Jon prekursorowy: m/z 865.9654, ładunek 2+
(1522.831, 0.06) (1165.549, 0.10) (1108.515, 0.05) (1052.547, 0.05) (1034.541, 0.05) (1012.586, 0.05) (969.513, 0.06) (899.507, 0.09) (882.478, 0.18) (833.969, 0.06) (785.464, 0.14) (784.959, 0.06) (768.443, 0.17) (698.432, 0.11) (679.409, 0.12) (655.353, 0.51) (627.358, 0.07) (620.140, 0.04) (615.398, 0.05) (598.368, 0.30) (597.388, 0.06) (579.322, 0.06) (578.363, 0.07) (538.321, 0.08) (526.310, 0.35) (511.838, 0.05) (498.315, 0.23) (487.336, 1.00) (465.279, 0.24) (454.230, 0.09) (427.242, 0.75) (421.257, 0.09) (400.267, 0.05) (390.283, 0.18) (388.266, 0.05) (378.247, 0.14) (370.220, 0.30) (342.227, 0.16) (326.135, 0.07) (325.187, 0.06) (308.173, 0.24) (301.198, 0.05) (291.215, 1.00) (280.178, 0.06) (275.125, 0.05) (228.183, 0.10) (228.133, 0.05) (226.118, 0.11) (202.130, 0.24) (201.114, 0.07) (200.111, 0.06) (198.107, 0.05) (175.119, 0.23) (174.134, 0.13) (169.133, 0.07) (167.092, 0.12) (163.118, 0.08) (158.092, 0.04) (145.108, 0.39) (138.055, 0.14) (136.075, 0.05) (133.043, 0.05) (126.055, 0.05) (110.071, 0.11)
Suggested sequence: [iTRAQ4plex]-GPAGVELNSM[Oxidation]QPVK[iTRAQ4plex], strong
Mods: an iTRAQ 4-plex tag on the N-terminus, oxidation on M10 and an iTRAQ 4-plex tag on K14
Calculated monoisotopic mass: 1729.9276 Da
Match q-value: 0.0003
Taxon: Mus musculus
Measured neutral mass: 1729.916 Da
Identified fragments: 145.108: tag ion, 174.134: a1, 202.130: b1, 226.118: internal QP, 228.133: internal LN, 291.215: y1, 325.187: internal QPV, 342.227: a3, 370.220: b3, 390.283: y2, 427.242: b4, 454.230: internal PAGVE, 487.336: y3, 498.315: a5, 526.310: b5, 597.388: y4-H2O, 598.368: y4-NH3, 615.398: y4, 627.358: a6, 655.353: b6, 698.432: y5-CH4SO, 768.443: b7, 785.464: y6-CH4SO, 833.969: precursor-CH4SO++, 882.478: b8, 899.507: y7-CH4SO, 969.513: b9, 1012.586: y8-CH4SO, 1052.547: b10-CH4SO

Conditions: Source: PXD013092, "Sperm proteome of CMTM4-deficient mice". Source organism: Mus musculus. Experimental condition: material: sperm; itraq mix: Cmtm4 knockout and wild type. The digest was prepared with trypsin. Run on Q Exactive.